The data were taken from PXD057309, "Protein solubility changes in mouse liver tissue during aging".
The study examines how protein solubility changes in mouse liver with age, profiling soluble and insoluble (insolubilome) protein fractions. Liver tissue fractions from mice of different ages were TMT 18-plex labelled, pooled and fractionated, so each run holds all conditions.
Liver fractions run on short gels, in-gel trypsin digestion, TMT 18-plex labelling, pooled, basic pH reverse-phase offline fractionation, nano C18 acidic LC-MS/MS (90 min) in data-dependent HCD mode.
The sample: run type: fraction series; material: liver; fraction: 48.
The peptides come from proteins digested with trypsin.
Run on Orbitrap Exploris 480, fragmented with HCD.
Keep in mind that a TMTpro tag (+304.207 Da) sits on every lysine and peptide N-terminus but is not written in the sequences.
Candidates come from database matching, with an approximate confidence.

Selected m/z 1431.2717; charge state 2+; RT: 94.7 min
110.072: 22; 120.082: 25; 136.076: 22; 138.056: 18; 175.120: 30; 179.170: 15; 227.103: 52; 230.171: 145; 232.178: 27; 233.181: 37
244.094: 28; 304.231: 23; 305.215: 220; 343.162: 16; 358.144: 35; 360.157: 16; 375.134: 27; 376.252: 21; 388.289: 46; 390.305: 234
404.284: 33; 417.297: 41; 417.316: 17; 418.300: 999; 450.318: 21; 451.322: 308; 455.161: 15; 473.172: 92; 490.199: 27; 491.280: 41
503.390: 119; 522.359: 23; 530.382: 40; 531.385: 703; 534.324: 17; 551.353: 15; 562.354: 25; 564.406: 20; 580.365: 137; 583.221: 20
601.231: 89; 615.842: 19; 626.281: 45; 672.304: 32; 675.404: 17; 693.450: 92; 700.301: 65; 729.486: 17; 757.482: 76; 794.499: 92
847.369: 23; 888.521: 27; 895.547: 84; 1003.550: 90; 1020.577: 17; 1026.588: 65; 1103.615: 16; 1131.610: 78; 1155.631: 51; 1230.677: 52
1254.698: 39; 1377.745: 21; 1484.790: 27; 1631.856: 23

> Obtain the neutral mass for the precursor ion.
With 1.00728 as the proton mass, (m/z − 1.00728) × 2 = 2860.529 Da.

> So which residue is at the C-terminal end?
Residue: lysine (K).

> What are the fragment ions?
418.300 = b1, 531.385 = b2, 451.322 = y1, 390.305 = a1, 305.215 = tag ion, 580.365 = y2, 503.390 = a2, 473.172 = internal PEMD, 693.450 = y3, 794.499 = y4, 1003.550 = b6, 601.231 = internal PEMDQ, 895.547 = y5, 1131.610 = b7, 757.482 = b4, 1026.588 = y6, 700.301 = internal PEMDQV, 227.103 = internal PE, 1230.677 = b8, 1155.631 = y7, 1254.698 = y8, 358.144 = internal PEM, 244.094 = internal DQ, 375.134 = internal MDQ, 888.521 = b5, 1484.790 = y10, 120.082 = F immonium, 562.354 = y2-H2O, 1631.856 = y11, 1377.745 = b9, 729.486 = a4, 343.162 = internal DQV, 1103.615 = a7

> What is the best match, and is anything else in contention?
LIPEMDQVFTEVEMTTLEK
Estimated probability: 99%
Runners-up: none in contention

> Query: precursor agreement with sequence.
Against the calculated m/z of 1431.2622, the error is +6.6 ppm.

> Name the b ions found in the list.
b1, b2, b4, b5, b6, b7, b8 and b9.